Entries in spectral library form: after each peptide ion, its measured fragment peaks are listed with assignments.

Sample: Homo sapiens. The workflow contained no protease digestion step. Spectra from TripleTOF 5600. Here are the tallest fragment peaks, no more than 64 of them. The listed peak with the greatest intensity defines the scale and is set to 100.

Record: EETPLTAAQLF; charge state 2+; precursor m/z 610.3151
70.070 21
74.064 12
84.048 19
86.099 100 Imm-L/I
120.083 41 Imm-F
166.087 69 y1
173.093 16 int(TA)
183.077 9
183.149 33 int(PL-CO)
188.071 10
195.077 10
197.129 11
200.104 45
201.139 21
211.144 27 int(PL)
213.087 15
231.098 28 a2
241.082 24 b2-H2O
242.150 9 int(QL)
244.129 8 int(TAA)
259.093 29 b2
268.165 11
271.140 25 int(AAQ)
279.171 69 y2
294.181 69 int(TPL-H2O)
312.191 57 int(TPL)
339.203 10
342.129 36 b3-H2O
360.139 17 b3
365.218 18
371.684 11
372.186 21 int(TAAQ)
383.228 24 int(PLTA)
384.225 9 int(AAQL)
389.216 15 y3-H2O
395.228 11
413.165 10
413.239 8 int(TPLT)
421.169 10
427.302 11
436.256 9
439.182 14 b4-H2O
454.265 29 int(PLTAA)
466.261 11
471.291 13
485.269 13
524.265 12
552.259 18 b5-H2O
564.311 10
570.276 14 b5
582.320 49 int(PLTAAQ)
635.300 28
653.307 38 b6-H2O
671.317 24 b6
683.369 12
695.401 15
706.336 47
724.346 78 b7-H2O
742.353 48 b7
795.382 38 b8-H2O
813.389 63 b8
860.475 13 y8
923.437 20 b9-H2O
941.449 40 b9
Probability: 99%